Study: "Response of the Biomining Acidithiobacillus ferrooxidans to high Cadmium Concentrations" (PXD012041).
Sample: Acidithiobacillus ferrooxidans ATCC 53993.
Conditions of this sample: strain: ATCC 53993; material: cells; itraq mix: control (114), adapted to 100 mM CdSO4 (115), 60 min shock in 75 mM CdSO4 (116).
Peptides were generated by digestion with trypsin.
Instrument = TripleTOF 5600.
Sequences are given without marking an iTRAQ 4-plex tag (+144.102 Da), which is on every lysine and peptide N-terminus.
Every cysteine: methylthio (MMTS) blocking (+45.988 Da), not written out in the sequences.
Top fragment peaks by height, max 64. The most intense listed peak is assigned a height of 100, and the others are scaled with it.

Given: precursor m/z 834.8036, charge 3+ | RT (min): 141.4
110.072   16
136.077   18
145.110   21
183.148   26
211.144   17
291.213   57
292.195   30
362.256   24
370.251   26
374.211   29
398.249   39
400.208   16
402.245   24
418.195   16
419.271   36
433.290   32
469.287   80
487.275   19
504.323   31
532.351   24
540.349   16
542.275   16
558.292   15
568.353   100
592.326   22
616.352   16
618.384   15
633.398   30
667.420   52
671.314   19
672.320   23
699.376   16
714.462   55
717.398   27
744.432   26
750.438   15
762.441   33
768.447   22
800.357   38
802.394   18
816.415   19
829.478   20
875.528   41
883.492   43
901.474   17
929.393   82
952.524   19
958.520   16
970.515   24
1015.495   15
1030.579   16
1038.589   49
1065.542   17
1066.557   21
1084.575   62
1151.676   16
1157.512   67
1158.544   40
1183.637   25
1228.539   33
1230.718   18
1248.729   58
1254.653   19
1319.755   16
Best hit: GPVAVVTDSNVAPLYLETLQK, very strong, 99%
Formula: C108[13C]6H188N26[15N]2O34
Precursor mass error: -3.8 ppm
Matched intensity: 53%
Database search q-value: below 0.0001
Precursor neutral mass: 2501.389 Da
Residues whose order the peaks leave open: G1-V3, T7-D8
Matched peaks: 136.077 [immonium Y]; 145.110 [whole tag]; 183.148 [PL-CO internal]; 211.144 [PL internal]; 291.213 [y1]; 370.251 [a3]; 398.249 [b3]; 402.245 [y2-NH3]; 419.271 [y2]; 469.287 [b4]; 532.351 [y3]; 568.353 [b5]; 616.352 [y9-NH3++]; 633.398 [y4]; 667.420 [b6]; 744.432 [y5-H2O]; 762.441 [y5]; 875.528 [y6]; 883.492 [b8]; 952.524 [b9-H2O]; 970.515 [b9]; 1038.589 [y7]; 1066.557 [b10-H2O]; 1084.575 [b10]; 1151.676 [y8]; 1183.637 [b11]; 1230.718 [y9-H2O]; 1248.729 [y9]; 1319.755 [y10]
Likely interfering peptide: FYSEEELDALEAEDPLAAAK/3 at m/z 833.75, with 504.323 [y4]; 671.314 [b4]; 714.462 [y6]; 800.357 [b5]; 929.393 [b6]; 958.520 [y8]; 1157.512 [b8]; 1228.539 [b9]